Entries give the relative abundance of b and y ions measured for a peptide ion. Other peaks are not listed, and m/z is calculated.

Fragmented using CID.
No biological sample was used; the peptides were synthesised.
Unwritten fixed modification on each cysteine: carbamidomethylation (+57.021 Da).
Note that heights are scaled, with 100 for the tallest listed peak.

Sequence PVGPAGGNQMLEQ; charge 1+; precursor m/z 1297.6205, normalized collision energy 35
422.240 | 2 (b(5)); 479.261 | 2 (b(6));
520.244 | 1 (y(4)); 536.283 | 4 (b(7));
648.302 | 2 (y(5)); 650.326 | 9 (b(8));
762.345 | 2 (y(6)); 778.384 | 10 (b(9));
819.367 | 2 (y(7)); 876.388 | 7 (y(8));
909.425 | 21 (b(10)); 947.425 | 2 (y(9));
1022.509 | 32 (b(11)); 1044.478 | 29 (y(10));
1101.499 | 98 (y(11)); 1151.551 | 100 (b(12));
1200.568 | 5 (y(12))

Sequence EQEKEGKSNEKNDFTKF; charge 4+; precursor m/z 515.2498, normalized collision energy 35
166.086 | 12 (y(1)); 198.118 | 1 (y(3)++);
258.108 | 2 (b(2)); 258.127 | 2 (b(4)++);
271.652 | 1 (y(4)++); 277.140 | 1 (b(7)+++);
294.181 | 4 (y(2)); 300.492 | 1 (y(7)+++);
306.151 | 1 (b(8)+++); 322.648 | 1 (b(5)++);
329.166 | 1 (y(5)++); 351.159 | 1 (b(6)++);
381.521 | 1 (y(9)+++); 386.187 | 9 (y(6)++);
387.151 | 2 (b(3)); 387.179 | 2 (b(10)+++);
395.229 | 9 (y(3)); 410.531 | 1 (y(10)+++);
415.206 | 1 (b(7)++); 429.877 | 1 (b(11)+++);
450.235 | 5 (y(7)++); 453.230 | 2 (y(11)+++);
467.892 | 3 (b(12)+++); 472.237 | 100 (y(12)+++);
515.246 | 1 (b(4)); 515.251 | 1 (y(13)+++);
515.744 | 1 (b(9)++); 542.297 | 22 (y(4));
555.257 | 1 (b(14)+++); 557.949 | 36 (y(14)+++);
571.777 | 14 (y(9)++); 580.265 | 3 (b(10)++);
588.939 | 3 (b(15)+++); 600.964 | 16 (y(15)+++);
615.293 | 14 (y(10)++); 631.638 | 81 (b(16)+++);
643.650 | 1 (y(16)+++); 644.289 | 15 (b(5));
644.312 | 15 (b(11)++); 657.324 | 12 (y(5));
679.341 | 2 (y(11)++); 701.310 | 4 (b(6));
701.334 | 4 (b(12)++); 707.852 | 1 (y(12)++);
758.847 | 1 (b(13)++); 771.367 | 13 (y(6));
772.373 | 6 (y(13)++); 829.405 | 1 (b(7));
832.382 | 1 (b(14)++); 882.905 | 3 (b(15)++);
899.462 | 1 (y(7)); 1028.505 | 1 (y(8));
1030.480 | 1 (b(9)); 1142.548 | 1 (y(9));
1414.696 | 1 (y(12))

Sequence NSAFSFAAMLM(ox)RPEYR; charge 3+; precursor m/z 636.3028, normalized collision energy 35
202.082 | 4 (b(2)); 234.116 | 1 (y(3)++);
273.119 | 7 (b(3)); 338.182 | 2 (y(2));
360.693 | 1 (y(5)++); 420.188 | 3 (b(4));
434.211 | 1 (y(6)++); 467.225 | 1 (y(3));
490.753 | 5 (y(7)++); 507.220 | 2 (b(5));
556.273 | 5 (y(8)++); 564.278 | 2 (y(4));
591.792 | 10 (y(9)++); 627.310 | 29 (y(10)++);
672.315 | 1 (b(12)++); 700.844 | 16 (y(11)++);
720.379 | 1 (y(5)); 725.325 | 1 (b(7));
744.360 | 55 (y(12)++); 796.362 | 1 (b(8));
817.895 | 100 (y(13)++); 853.413 | 68 (y(14)++);
866.895 | 1 (b(15)++); 867.414 | 1 (y(6));
896.929 | 4 (y(15)++); 980.498 | 1 (y(7));
1040.487 | 1 (b(10)); 1111.539 | 1 (y(8));
1182.576 | 1 (y(9)); 1187.522 | 1 (b(11))

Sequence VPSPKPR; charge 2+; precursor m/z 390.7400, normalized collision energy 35
175.119 | 11 (y(1)); 197.128 | 9 (b(2));
249.163 | 8 (y(4)++); 255.158 | 6 (b(5)++);
272.172 | 12 (y(2)); 284.160 | 34 (b(3));
292.679 | 58 (y(5)++); 341.206 | 100 (y(6)++);
381.213 | 39 (b(4)); 400.267 | 3 (y(3));
497.319 | 25 (y(4)); 509.308 | 2 (b(5));
584.352 | 34 (y(5)); 606.361 | 2 (b(6));
681.404 | 6 (y(6))